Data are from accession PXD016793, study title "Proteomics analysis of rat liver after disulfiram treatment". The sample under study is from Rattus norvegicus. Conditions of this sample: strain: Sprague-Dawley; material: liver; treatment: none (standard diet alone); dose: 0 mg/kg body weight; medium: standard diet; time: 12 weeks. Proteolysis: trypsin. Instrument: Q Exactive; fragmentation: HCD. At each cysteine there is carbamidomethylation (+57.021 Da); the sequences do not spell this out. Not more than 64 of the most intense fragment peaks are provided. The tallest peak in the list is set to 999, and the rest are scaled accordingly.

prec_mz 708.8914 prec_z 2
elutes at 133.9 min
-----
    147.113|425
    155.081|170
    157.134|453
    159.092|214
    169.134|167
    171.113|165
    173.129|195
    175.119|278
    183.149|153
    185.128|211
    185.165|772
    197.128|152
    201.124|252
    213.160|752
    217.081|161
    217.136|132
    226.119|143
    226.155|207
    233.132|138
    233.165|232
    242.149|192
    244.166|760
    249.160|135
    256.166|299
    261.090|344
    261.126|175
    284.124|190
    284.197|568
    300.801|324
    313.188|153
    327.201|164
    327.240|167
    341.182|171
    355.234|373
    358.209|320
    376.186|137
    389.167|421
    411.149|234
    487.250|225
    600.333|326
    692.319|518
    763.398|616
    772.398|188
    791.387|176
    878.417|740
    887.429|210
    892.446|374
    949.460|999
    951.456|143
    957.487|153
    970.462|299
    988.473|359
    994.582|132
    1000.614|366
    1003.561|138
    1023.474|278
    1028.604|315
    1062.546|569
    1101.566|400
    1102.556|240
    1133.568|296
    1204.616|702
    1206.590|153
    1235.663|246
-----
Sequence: LVAALASVPALPGES + a sodium ion in place of a proton (+21.982 Da) (site open) (confidence 90%)
Precursor neutral mass: 1415.768 Da
Annotation:
185.165 a2
213.160 b2
242.149 VAA internal
256.166 AAL internal
284.197 b3
327.201 AALA internal
327.240 a4
355.234 b4
411.149 y4
692.319 y7
791.387 y8
878.417 y9
949.460 y10
1062.546 y11
1133.568 y12
1204.616 y13